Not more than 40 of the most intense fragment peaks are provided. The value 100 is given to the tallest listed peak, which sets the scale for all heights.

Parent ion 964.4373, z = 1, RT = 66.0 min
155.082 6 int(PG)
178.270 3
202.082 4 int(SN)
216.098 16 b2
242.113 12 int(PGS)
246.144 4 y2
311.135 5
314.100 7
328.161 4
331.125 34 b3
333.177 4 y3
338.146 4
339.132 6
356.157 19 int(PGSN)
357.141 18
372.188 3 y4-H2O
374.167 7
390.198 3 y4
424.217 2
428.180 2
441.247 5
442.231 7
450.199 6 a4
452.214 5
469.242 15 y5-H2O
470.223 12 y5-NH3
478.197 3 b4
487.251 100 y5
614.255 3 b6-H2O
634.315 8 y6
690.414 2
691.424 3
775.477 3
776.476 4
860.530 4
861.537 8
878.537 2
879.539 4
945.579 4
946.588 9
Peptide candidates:
* SQDFPGSNL - 99%
PTMs: none
Elemental formula: C41H61N11O16
Monoisotopic mass: 963.4298 Da
Mass error: +0.3 ppm
Matched intensity: 68%
Backbone bonds with an ion: 6 of 8
Protein match: Protein C-ets-2 (ETS2, P15036)
Location: 255-263
Order not shown by the fragments: S1-Q2, N8-L9

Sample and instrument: Biological source: Homo sapiens. Sample details: clinical group: acute myeloid leukemia; extract: HLA-bound peptides (immunoprecipitation). The analysis was done without digesting the sample with a protease. Note that fragmentation was by HCD.